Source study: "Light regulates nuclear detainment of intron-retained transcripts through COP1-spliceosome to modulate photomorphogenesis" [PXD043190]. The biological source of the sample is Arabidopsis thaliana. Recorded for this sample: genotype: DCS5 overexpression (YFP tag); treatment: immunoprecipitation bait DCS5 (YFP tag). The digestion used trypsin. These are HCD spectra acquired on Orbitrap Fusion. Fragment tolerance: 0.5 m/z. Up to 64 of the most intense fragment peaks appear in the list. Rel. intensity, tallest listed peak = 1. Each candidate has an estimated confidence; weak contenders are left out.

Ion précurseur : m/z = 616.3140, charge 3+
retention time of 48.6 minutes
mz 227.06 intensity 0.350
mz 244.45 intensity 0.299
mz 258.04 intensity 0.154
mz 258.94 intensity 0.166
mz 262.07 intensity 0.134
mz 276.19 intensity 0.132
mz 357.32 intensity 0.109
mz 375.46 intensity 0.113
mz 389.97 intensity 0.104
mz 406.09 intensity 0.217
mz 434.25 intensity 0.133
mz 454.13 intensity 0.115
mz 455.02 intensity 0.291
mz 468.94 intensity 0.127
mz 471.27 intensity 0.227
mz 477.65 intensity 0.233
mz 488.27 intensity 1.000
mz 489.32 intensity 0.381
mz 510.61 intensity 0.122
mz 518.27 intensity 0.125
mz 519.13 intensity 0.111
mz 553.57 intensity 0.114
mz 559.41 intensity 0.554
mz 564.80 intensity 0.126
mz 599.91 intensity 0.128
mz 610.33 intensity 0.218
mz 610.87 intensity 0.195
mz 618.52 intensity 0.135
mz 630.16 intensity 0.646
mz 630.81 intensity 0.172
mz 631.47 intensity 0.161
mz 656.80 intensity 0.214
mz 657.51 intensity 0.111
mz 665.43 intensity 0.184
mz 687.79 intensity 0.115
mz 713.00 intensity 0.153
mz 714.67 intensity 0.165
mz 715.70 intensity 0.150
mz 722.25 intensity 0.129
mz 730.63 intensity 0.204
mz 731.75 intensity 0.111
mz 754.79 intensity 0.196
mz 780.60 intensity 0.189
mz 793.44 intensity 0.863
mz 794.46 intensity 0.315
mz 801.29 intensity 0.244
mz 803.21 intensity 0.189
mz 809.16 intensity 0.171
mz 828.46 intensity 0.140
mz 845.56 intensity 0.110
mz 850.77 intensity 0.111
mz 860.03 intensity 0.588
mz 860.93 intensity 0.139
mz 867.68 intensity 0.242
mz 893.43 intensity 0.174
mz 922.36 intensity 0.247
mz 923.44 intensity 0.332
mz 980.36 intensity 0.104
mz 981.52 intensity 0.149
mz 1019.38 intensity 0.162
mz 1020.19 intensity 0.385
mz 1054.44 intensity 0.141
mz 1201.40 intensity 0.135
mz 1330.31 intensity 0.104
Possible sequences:
1. IPEKVNFPEYAAPESR: 0.99
Molecular formula: C84H127N21O26
Calculated mass: 1845.9261 Da
Precursor error: -3.2 ppm
Explained intensity: 38%
Neutral mass: 1845.920 Da
Order not shown by the fragments: P2-E3, K4-F7, P13-E14, S15-R16
Matched peaks: y2+ 262.07, y4+ 488.27, y5+ 559.41, y6+ 630.16, y7+ 793.44, y8+ 922.36, y9+ 1019.38, y9++ 510.61, y13++ 754.79, y15++ 867.68, b7+ 828.46, b9+ 1054.44, y4-NH3+ 471.27, y4+ isotope 489.32, y7+ isotope 794.46